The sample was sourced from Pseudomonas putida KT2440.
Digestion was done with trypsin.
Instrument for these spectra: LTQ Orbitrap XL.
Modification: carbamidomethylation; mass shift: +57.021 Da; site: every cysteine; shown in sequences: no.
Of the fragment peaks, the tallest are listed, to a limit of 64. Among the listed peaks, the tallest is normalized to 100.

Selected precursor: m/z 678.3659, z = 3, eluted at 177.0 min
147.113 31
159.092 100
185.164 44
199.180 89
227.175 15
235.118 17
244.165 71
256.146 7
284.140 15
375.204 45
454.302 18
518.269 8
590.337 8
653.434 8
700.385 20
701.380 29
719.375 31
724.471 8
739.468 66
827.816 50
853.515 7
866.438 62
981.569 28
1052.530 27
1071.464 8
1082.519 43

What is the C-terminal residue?
Lysine, written K.

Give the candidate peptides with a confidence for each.
KLANLLAEQWFESKPMK (confident)

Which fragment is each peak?
  147.113 y1
  375.204 y3
  590.337 y5
  719.375 y6
  866.438 y7
  1052.530 y8
  653.434 b6
  724.471 b7
  853.515 b8
  981.569 b9
  199.180 internal LL-CO
  227.175 internal LL
  159.092 immonium W

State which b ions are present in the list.
b6, b7, b8 and b9.

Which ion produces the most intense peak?
The signal at m/z 159.092 is annotated immonium W: the immonium ion of tryptophan.

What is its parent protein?
Oxidoreductase with FAD/NAD(P)-binding domain (yhiN, Q88D74), residues 290 to 306.

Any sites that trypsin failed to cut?
1 found, after K1.